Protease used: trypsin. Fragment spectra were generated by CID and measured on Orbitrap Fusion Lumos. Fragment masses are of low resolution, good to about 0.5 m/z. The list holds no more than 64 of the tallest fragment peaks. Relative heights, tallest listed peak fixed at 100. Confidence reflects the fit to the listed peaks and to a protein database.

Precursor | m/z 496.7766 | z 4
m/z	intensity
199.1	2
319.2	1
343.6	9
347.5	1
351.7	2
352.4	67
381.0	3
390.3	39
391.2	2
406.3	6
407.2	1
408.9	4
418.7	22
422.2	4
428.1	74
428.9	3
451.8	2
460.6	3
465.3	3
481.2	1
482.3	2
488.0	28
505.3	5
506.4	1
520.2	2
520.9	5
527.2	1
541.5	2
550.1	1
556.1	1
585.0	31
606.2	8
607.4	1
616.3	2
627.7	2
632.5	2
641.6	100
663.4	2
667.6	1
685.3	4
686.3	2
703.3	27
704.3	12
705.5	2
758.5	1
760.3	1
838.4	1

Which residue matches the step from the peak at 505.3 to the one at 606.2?
The difference is 100.9, which corresponds to threonine (T), residue mass 101.0.

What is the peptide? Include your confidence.
[+229.1629]-K[+229.1629]EADHEIPTVSGSR
Certainty: confident

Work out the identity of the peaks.
343.6 is y7-18(2+) or y7-17(2+), 352.4 is y7(2+), 406.3 is y4, 407.2 is y4+i, 408.9 is y8(2+), 428.1 is b7(3+), 451.8 is b4(2+), 488.0 is b9-18(3+) or y5-17, 505.3 is y5, 506.4 is y5+i, 585.0 is b6(2+), 606.2 is y6, 607.4 is y6+i, 632.5 is b7-18(2+), 641.6 is b7(2+), 703.3 is y7, 704.3 is y7+i

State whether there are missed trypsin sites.
1, on the C-terminal side of K1.

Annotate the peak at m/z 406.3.
mz=406.3; ion=y4; description=the last 4 residues (SGSR), charge 1+

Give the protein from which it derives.
Sodium- and chloride-dependent neutral and basic amino acid transporter B(0+) (SLC6A14, Q9UN76), residues 626 to 639.